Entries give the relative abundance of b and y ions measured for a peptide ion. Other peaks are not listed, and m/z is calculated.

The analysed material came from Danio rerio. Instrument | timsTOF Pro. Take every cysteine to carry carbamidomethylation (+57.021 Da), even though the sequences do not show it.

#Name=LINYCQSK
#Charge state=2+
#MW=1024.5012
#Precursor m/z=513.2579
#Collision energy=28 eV
        mz     I(rel)        Ion
  341.2183         67        b3+
  362.2034         64        y3+
  522.2341         68        y4+
  664.3123          4        b5+
  685.2974         46        y5+
  799.3403        100        y6+
  879.4029         10        b7+
  912.4244         24        y7+

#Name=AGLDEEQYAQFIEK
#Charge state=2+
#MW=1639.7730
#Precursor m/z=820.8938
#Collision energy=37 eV
        mz     I(rel)        Ion
  242.1499         34        b3+
  276.1554         30        y2+
  357.1768         58        b4+
  389.2395         26        y3+
  486.2195         66        b5+
  536.3079        100        y4+
  615.2620         48        b6+
  664.3665         25        y5+
  735.4036         31        y6+
  743.3206         48        b7+
  898.4669         24        y7+
  906.3840         34        b8+
  977.4211          9        b9+
 1026.5255         23        y8+
 1105.4796         21       b10+
 1155.5681         24        y9+
 1399.6376         11       y11+

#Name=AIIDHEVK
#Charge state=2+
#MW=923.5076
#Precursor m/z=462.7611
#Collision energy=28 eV
        mz     I(rel)        Ion
  246.1812          7        y2+
  375.2238         42        y3+
  413.2395         16        b4+
  512.2827        100        y4+
  550.2984         23        b5+
  627.3097          5        y5+
  679.3409         19        b6+
  740.3937          9        y6+
  778.4094          3        b7+
  853.4778          4        y7+

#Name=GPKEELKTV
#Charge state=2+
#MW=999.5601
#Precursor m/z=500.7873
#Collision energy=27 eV
        mz     I(rel)        Ion
  219.1339         95        y2+
  283.1765         55        b3+
  347.2289         16        y3+
  412.2191        100        b4+
  460.3130         35        y4+
  541.2617         84        b5+
  654.3457         92        b6+
  718.3981         77        y6+
  782.4407         24        b7+
  846.4931         35        y7+
  883.4883         18        b8+

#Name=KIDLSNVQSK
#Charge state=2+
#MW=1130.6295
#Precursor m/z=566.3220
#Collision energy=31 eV
        mz     I(rel)        Ion
  234.1448         30        y2+
  242.1863         38        b2+
  357.2133         44        b3+
  362.2034         93        y3+
  461.2718         33        y4+
  470.2973         62        b4+
  557.3293         43        b5+
  575.3148         24        y5+
  662.3468         71        y6+
  671.3723         38        b6+
  770.4407         45        b7+
  775.4308         32        y7+
  890.4578        100        y8+
  898.4993         18        b8+
  985.5313          6        b9+
 1003.5419         34        y9+

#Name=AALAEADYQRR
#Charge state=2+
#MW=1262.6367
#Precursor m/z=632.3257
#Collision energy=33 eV
        mz     I(rel)        Ion
  256.1656         21        b3+
  327.2027         45        b4+
  331.2201         15        y2+
  456.2453         88        b5+
  459.2787         33        y3+
  527.2824          7        b6+
  622.3420        100        y4+
  642.3093         29        b7+
  737.3689         28        y5+
  805.3727          8        b8+
  808.4060         25        y6+
  937.4486         17        y7+
 1008.4857         27        y8+
 1089.5323          8       b10+
 1121.5698         27        y9+

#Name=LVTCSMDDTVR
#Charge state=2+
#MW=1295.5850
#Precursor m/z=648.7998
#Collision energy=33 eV
        mz     I(rel)        Ion
  274.1874         71        y2+
  314.2074         84        b3+
  375.2350         44        y3+
  474.2381         64        b4+
  490.2620         29        y4+
  605.2889         64        y5+
  736.3294         76        y6+
  823.3615        100        y7+
  983.3921         42        y8+
 1084.4398         51        y9+
 1183.5082         95       y10+

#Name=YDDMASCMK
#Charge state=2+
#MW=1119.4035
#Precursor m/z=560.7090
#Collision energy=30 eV
        mz     I(rel)        Ion
  278.1533         45        y2+
  279.0975         49        b2+
  394.1245        100        b3+
  438.1839         43        y3+
  525.1650         44        b4+
  525.2159         65        y4+
  596.2021         36        b5+
  596.2531         52        y5+
  727.2936         12        y6+
  842.3205         32        y7+
  957.3475         66        y8+

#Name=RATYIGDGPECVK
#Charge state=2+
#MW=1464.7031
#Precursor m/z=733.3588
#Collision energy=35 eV
        mz     I(rel)        Ion
  246.1812         46        y2+
  329.1932         61        b3+
  406.2119        100        y3+
  492.2565         15        b4+
  535.2545         29        y4+
  605.3406         89        b5+
  632.3073         32        y5+
  662.3621         29        b6+
  689.3287         32        y6+
  777.3890         81        b7+
  834.4105         64        b8+
  861.3771         53        y8+
  931.4632         28        b9+
 1060.5059         26       b10+
 1220.5365         29       b11+

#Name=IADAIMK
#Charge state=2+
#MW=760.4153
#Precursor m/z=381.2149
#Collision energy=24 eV
        mz     I(rel)        Ion
  278.1533         81        y2+
  300.1554         44        b3+
  371.1925         90        b4+
  391.2374         38        y3+
  462.2745         34        y4+
  577.3014         37        y5+
  648.3385        100        y6+

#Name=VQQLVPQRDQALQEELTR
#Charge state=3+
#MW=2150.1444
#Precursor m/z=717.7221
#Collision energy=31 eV
        mz     I(rel)        Ion
  228.1343         29        b2+
  356.1928         21        b3+
  388.2009          3       y6++
  389.2507          3        y3+
  444.7429         13       y7++
  469.2769         16        b4+
  475.2825         15       b8++
  518.2933          9        y4+
  568.3453         12        b5+
  596.8253         11      b10++
  632.3439         14      b11++
  647.3359         14        y5+
  665.3981         17        b6+
  679.8548         21      y11++
  743.8840          4      y12++
  752.9152         20      b13++
  775.3945          7        y6+
  792.4105        100      y13++
  793.4567          3        b7+
  817.4365          9      b14++
  841.9446         14      y14++
  888.4785          3        y7+
  898.4867         28      y15++
  938.4998         11      b16++
  959.5156         11        y8+
  962.5160         44      y16++
 1026.5453          4      y17++

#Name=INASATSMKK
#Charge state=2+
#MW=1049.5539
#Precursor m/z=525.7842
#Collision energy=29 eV
        mz     I(rel)        Ion
  228.1343         47        b2+
  275.2078         14        y2+
  299.1714         21        b3+
  386.2034         13        b4+
  406.2483         35        y3+
  457.2405          8        b5+
  493.2803         39        y4+
  594.3279         44        y5+
  645.3203         15        b7+
  665.3651         83        y6+
  752.3971         34        y7+
  823.4342        100        y8+
  904.4557         12        b9+
  937.4771         42        y9+

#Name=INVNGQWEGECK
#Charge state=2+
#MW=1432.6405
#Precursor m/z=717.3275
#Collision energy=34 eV
        mz     I(rel)        Ion
  228.1343         22        b2+
  307.1435        100        y2+
  327.2027         28        b3+
  436.1860         26        y3+
  441.2456         50        b4+
  493.2075         57        y4+
  498.2671         11        b5+
  622.2501         19        y5+
  626.3256         19        b6+
  808.3294         38        y6+
  812.4050          7        b7+
  936.3880          7        y7+
  941.4476          7        b8+
  993.4095         30        y8+
 1107.4524         28        y9+
 1206.5208          9       y10+
 1320.5637         15       y11+